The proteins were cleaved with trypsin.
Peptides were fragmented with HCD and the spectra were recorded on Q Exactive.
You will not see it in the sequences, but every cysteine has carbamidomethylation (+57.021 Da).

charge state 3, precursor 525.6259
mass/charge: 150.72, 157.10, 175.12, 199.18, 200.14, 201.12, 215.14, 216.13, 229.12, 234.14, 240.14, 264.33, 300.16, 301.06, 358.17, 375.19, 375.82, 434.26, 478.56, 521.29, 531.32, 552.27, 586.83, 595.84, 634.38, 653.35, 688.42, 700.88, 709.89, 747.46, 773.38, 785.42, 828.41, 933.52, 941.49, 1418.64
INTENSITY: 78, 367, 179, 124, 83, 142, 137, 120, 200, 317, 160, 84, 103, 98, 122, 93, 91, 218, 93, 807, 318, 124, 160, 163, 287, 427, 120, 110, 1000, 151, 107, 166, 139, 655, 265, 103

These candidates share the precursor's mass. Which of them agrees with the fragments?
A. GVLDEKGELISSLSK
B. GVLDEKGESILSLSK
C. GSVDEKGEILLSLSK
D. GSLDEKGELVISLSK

Pick A, GVLDEKGELISSLSK. b and y ion matches: 13 for A, 10 for B, 2 for C and 2 for D.

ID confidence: secure
What each peak is: b2 = 157.10, internal-IS = 201.12, y2-H2O = 216.13, internal-LD = 229.12, y2 = 234.14, internal-GEL = 300.16, internal-SSLS = 375.19, y4 = 434.26, y5 = 521.29, y10 2+ = 531.32, y11-H2O 2+ = 586.83, y11 2+ = 595.84, y6 = 634.38, y12 2+ = 653.35, y13-H2O 2+ = 700.88, y13 2+ = 709.89, y7 = 747.46, b8 = 828.41, y9 = 933.52, b9 = 941.49